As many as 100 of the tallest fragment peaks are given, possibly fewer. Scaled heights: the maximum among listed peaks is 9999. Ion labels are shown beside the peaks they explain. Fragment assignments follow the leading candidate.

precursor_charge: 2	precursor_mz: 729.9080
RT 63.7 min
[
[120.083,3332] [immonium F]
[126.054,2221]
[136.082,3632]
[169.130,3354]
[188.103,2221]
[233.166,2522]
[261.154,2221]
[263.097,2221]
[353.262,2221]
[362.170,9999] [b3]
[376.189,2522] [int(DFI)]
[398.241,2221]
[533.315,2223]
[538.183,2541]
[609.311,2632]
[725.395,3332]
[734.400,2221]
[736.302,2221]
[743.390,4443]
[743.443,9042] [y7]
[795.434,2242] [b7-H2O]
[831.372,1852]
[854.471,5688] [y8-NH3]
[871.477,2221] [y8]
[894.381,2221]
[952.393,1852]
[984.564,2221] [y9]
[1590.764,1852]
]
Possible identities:
* VDFILQPLGLESK	probable
Elemental formula: C68H111N15O20
Mass error: -7.9 ppm
Bonds covered: 4 of 12

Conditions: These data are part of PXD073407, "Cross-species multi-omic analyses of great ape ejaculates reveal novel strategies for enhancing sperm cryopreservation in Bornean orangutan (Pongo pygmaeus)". Species in the dataset: Pan troglodytes and Pongo pygmaeus. The sample: material: seminal plasma. Digest: trypsin. Note that the instrument was Orbitrap Fusion.